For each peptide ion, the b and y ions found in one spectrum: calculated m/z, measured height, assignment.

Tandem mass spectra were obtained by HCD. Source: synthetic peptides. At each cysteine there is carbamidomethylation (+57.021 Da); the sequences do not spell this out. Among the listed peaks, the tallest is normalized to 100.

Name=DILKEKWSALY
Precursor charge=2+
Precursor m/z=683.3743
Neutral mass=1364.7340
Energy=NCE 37
Ion m/z,Relative,assignment
182.081,63,y1
229.118,100,b2
295.165,39,y2
342.202,17,b3
457.261,3,b7 2+
470.297,4,b4
500.777,3,b8 2+
536.295,7,b9 2+
569.319,3,y9 2+
599.340,21,b5
639.314,4,y5
727.435,9,b6
767.409,6,y6
896.451,12,y7
913.514,6,b7
1000.546,4,b8
1024.546,16,y8
1071.583,13,b9
1137.630,7,y9
1184.667,3,b10
//

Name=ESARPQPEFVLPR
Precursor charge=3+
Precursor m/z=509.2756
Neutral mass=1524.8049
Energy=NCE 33
Ion m/z,Relative,assignment
175.119,5,y1
271.140,8,b5 2+
272.172,10,y2
335.169,3,b6 2+
383.696,1,b7 2+
385.256,14,y3
429.248,22,y7 2+
444.220,100,b4
484.324,20,y4
541.273,6,b5
631.393,53,y5
669.331,57,b6
760.435,16,y6
857.488,64,y7
895.427,5,b8
//

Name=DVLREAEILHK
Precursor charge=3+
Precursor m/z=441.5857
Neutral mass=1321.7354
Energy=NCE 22
Ion m/z,Relative,assignment
147.113,2,y1
215.103,12,b2
255.674,3,y4 2+
284.172,3,y2
342.687,1,b6 2+
355.713,2,y6 2+
397.256,6,y3
407.209,2,b7 2+
498.285,7,y8 2+
510.340,6,y4
554.827,100,y9 2+
588.822,2,b10 2+
604.362,2,y10 2+
613.330,3,b5
639.382,4,y5
684.367,3,b6
813.410,6,b7
//

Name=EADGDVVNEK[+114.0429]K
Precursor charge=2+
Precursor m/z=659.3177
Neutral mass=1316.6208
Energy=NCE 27
Ion m/z,Relative,assignment
147.113,11,y1
201.087,16,b2
316.114,6,b3
389.251,20,y2
488.162,11,b5
501.764,6,y8 2+
518.293,13,y3
559.278,19,y9 2+
587.231,14,b6
594.796,12,y10 2+
632.336,79,y4
686.299,8,b7
731.405,100,y5
830.473,41,y6
929.385,3,b9
945.500,18,y7
1002.521,28,y8
1117.548,40,y9
1171.523,3,b10
//

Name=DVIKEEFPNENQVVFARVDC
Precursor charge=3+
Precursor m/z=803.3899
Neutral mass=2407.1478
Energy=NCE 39
Ion m/z,Relative,assignment
179.048,56,y1
215.103,49,b2
293.166,1,b5 2+
294.075,17,y2
328.187,14,b3
393.144,11,y3
456.282,3,b4
585.324,20,b5
601.290,5,b10 2+
620.282,37,y5
658.312,1,b11 2+
714.367,26,b6
722.341,3,b12 2+
767.350,75,y6
861.435,28,b7
866.419,100,y7
965.487,38,y8
1072.531,4,b9
1093.546,8,y9
1201.573,2,b10
1207.589,5,y10
1315.616,2,b11
1336.631,3,y11
1450.674,2,y12
//

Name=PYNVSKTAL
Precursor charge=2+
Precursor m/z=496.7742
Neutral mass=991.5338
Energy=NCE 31
Ion m/z,Relative,assignment
132.102,33,y1
203.139,29,y2
261.123,100,b2
304.187,8,y3
375.166,98,b3
431.227,23,b8 2+
432.282,38,y4
474.235,22,b4
519.314,91,y5
561.267,18,b5
618.382,30,y6
732.425,93,y7
895.488,56,y8
//

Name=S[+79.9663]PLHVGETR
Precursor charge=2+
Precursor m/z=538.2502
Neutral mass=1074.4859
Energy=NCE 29
Ion m/z,Relative,assignment
175.119,6,y1
276.167,34,y2
349.683,80,y6 2+
378.142,7,b3
400.671,2,b7 2+
405.209,1,y3
406.225,9,y7 2+
454.751,27,y8 2+
462.231,32,y4
515.201,4,b4
561.299,32,y5
614.270,2,b5
698.358,100,y6
800.334,11,b7
811.442,5,y7
//

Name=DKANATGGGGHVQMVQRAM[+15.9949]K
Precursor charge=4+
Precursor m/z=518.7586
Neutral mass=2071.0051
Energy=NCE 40
Ion m/z,Relative,assignment
147.113,35,y1
244.129,56,b2
294.148,16,y2
301.151,5,b6 2+
315.166,44,b3
358.172,6,b8 2+
365.185,11,y3
415.218,10,y10 3+
429.209,55,b4
483.723,16,b11 2+
491.247,18,y14 3+
500.246,52,b5
504.260,21,y8 2+
521.286,18,y4
524.929,11,y15 3+
553.794,19,y9 2+
597.286,16,b13 2+
622.324,26,y10 2+
649.345,52,y5
650.834,11,y11 2+
679.345,15,y12 2+
707.856,34,y13 2+
736.366,100,y14 2+
748.413,32,y6
786.890,50,y15 2+
822.409,18,y16 2+
829.380,10,b10
879.454,56,y7
1007.513,61,y8
1106.581,23,y9
//

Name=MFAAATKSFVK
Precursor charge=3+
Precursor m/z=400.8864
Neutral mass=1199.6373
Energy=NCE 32
Ion m/z,Relative,assignment
147.113,100,y1
246.181,34,y2
279.116,21,b2
304.692,5,y5 2+
350.153,9,b3
355.216,25,y6 2+
361.189,5,b7 2+
390.734,52,y7 2+
393.250,21,y3
421.190,2,b4
426.253,70,y8 2+
461.771,54,y9 2+
480.282,80,y4
535.306,23,y10 2+
608.377,38,y5
709.424,57,y6
780.461,61,y7
851.499,62,y8
922.536,20,y9
//

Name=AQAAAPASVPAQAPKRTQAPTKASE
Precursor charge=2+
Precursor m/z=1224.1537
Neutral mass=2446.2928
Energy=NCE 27
Ion m/z,Relative,assignment
271.140,17,b3
342.177,17,b4
413.214,25,b5
581.304,8,b7
632.325,25,y6
767.405,25,b9
840.955,17,y16 2+
1018.050,100,y20 2+
1053.569,33,y21 2+
1071.593,25,b22 2+
1089.087,17,y22 2+
1107.111,25,b23 2+
1124.606,17,y23 2+
1150.627,17,b24 2+
1313.717,17,y12
1680.903,50,y16
//

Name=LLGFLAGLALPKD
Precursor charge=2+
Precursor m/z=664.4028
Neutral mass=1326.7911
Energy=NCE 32
Ion m/z,Relative,assignment
227.175,46,b2
262.140,12,y2
284.197,32,b3
359.193,100,y3
431.265,13,b4
472.277,14,y4
543.314,8,y5
615.386,2,b6
656.398,2,y6
672.408,3,b7
713.419,15,y7
784.456,21,y8
856.529,3,b9
897.540,15,y9
1044.609,4,y10
1101.630,31,y11
1214.714,3,y12
//